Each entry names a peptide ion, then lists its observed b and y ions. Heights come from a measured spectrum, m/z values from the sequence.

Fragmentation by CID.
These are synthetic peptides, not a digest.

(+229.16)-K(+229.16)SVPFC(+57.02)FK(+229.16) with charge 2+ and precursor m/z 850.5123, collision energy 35
376.276(13) y(1),509.328(2) b(5)(2+),523.344(10) y(2),587.428(26) b(1),589.344(4) b(6)(2+)
662.878(2) b(7)(2+),674.460(30) b(2),683.375(13) y(3),773.529(58) b(3),830.443(4) y(4)
927.496(100) y(5),1017.650(9) b(5),1026.564(12) y(6),1113.596(30) y(7),1177.680(4) b(6)
1324.749(6) b(7)

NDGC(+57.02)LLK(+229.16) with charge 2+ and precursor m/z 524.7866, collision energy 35
230.077(9) b(2),287.099(4) b(3),376.276(100) y(1),381.741(3) y(4)(2+),410.252(4) y(5)(2+)
447.129(21) b(4),467.765(5) y(6)(2+),489.360(71) y(2),560.213(23) b(5),602.444(38) y(3)
673.297(28) b(6),762.474(8) y(4),819.496(13) y(5)

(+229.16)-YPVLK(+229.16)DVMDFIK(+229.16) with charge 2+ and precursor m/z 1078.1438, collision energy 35
376.276(18) y(1),393.234(11) b(1),489.360(6) y(2),490.286(4) b(2),491.286(1) y(6)(2+)
587.865(6) b(6)(2+),589.355(6) b(3),636.428(54) y(3),637.400(17) b(7)(2+),702.439(8) b(4)
702.920(4) b(8)(2+),727.428(5) y(8)(2+),751.455(9) y(4),760.433(14) b(9)(2+),783.970(6) y(9)(2+)
833.504(4) y(10)(2+),833.968(17) b(10)(2+),882.496(100) y(5),890.510(11) b(11)(2+),981.564(32) y(6)
1059.697(18) b(5),1096.591(11) y(7),1174.724(34) b(6),1273.792(5) b(7),1404.833(5) b(8)
1453.849(9) y(8),1519.859(49) b(9),1566.933(6) y(9),1666.001(1) y(10),1666.928(6) b(10)
1763.054(21) y(11),1780.012(10) b(11)

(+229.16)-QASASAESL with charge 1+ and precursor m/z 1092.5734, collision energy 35
358.229(11) b(1),429.266(15) b(2),516.298(20) b(3),587.335(26) b(4),674.367(33) b(5)
735.352(1) y(8),745.404(30) b(6),874.447(100) b(7),961.479(56) b(8)

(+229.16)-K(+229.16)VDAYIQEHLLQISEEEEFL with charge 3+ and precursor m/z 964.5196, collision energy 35
401.265(6) b(3)(2+),518.316(2) b(5)(2+),574.858(2) b(6)(2+),638.887(3) b(7)(2+),703.408(3) b(8)(2+)
771.938(6) b(9)(2+),801.523(2) b(3),872.561(100) b(4),882.373(2) y(7),885.022(12) b(11)(2+)
949.051(4) b(12)(2+),995.457(1) y(8),1005.593(19) b(13)(2+),1049.109(4) b(14)(2+),1113.630(9) b(15)(2+)
1123.515(1) y(9),1178.152(11) b(16)(2+),1242.673(11) b(17)(2+),1307.194(26) b(18)(2+),1380.729(1) b(19)(2+)
1405.809(1) b(8)

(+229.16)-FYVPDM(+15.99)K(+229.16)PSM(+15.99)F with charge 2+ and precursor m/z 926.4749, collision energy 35
377.239(17) b(1),497.206(6) y(4),540.302(54) b(2),607.293(3) y(8)(2+),639.370(100) b(3)
678.375(17) b(7)(2+),738.359(3) y(10)(2+),770.418(9) b(9)(2+),843.935(17) b(10)(2+),851.450(83) b(5)
854.464(6) y(5),1001.500(40) y(6),1213.579(77) y(8),1312.648(11) y(9),1355.743(6) b(7)
1475.711(6) y(10)

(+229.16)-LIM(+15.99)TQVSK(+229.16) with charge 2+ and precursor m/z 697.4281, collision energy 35
343.254(97) b(1),376.276(41) y(1),456.338(100) b(2),463.308(94) y(2),562.376(62) y(3)
603.374(63) b(3),690.435(31) y(4),704.421(7) b(4),791.482(63) y(5),832.480(41) b(5)
931.548(63) b(6),938.518(72) y(6),1018.580(39) b(7),1051.602(70) y(7)

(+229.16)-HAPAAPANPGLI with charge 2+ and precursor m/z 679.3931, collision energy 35
245.186(1) y(2),367.229(5) b(1),399.260(34) y(4),423.245(1) b(7)(2+),438.266(15) b(2)
480.267(21) b(8)(2+),513.303(5) y(5),528.793(4) b(9)(2+),535.319(1) b(3),557.304(70) b(10)(2+)
606.356(14) b(4),613.846(100) b(11)(2+),752.430(4) y(8),845.483(10) b(7),920.520(4) y(10)
959.526(59) b(8),991.557(2) y(11)

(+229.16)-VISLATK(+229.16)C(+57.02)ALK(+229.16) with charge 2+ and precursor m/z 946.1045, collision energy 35
329.239(55) b(1),376.276(100) y(1),442.323(61) b(2),489.360(34) y(2),529.355(48) b(3)
539.346(18) y(5)(2+),560.397(23) y(3),586.394(39) b(7)(2+),589.870(23) y(6)(2+),625.389(36) y(7)(2+)
642.439(25) b(4),681.931(11) y(8)(2+),701.928(43) b(9)(2+),713.476(50) b(5),720.428(93) y(4)
725.447(39) y(9)(2+),758.470(41) b(10)(2+),781.989(23) y(10)(2+),814.524(52) b(6),1077.685(36) y(5)
1171.781(18) b(7),1178.733(43) y(6),1249.770(59) y(7),1362.854(14) y(8),1402.849(9) b(9)
1449.886(18) y(9),1515.933(59) b(10),1562.970(45) y(10)

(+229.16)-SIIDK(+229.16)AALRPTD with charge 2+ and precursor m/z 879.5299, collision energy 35
317.202(7) b(1),332.145(3) y(3),372.206(1) y(7)(2+),430.286(13) b(2),488.246(8) y(4)
543.370(12) b(3),550.835(61) y(8)(2+),579.368(12) b(7)(2+),601.330(5) y(5),608.348(7) y(9)(2+)
635.910(17) b(8)(2+),658.397(98) b(4),664.890(6) y(10)(2+),672.367(15) y(6),713.961(100) b(9)(2+)
721.432(10) y(11)(2+),743.405(14) y(7),762.487(17) b(10)(2+),813.011(84) b(11)(2+),1015.655(10) b(5)
1086.692(18) b(6),1100.662(82) y(8),1157.729(13) b(7),1215.689(10) y(9),1270.813(9) b(8)
1328.774(10) y(10),1426.915(3) b(9),1441.858(6) y(11)

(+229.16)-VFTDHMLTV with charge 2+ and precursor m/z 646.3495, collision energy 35
219.134(1) y(2),415.224(94) b(5)(2+),463.258(1) y(4),480.744(100) b(6)(2+),537.286(95) b(7)(2+)
577.355(2) b(3),587.810(75) b(8)(2+),600.317(4) y(5),692.382(21) b(4),829.441(22) b(5)
960.481(11) b(6),1073.565(2) b(7)

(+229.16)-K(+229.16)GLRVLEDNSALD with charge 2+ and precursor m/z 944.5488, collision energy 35
563.397(3) b(6)(2+),587.428(7) b(1),627.919(22) b(7)(2+),644.450(1) b(2),685.432(100) b(8)(2+)
742.453(14) b(9)(2+),757.534(2) b(3),763.310(3) y(7),785.969(24) b(10)(2+),821.488(68) b(11)(2+)
878.030(88) b(12)(2+),913.635(7) b(4),1012.703(1) b(5),1125.787(2) b(6),1131.564(2) y(10)
1254.830(3) b(7),1301.670(5) y(12),1369.857(4) b(8),1641.969(1) b(11)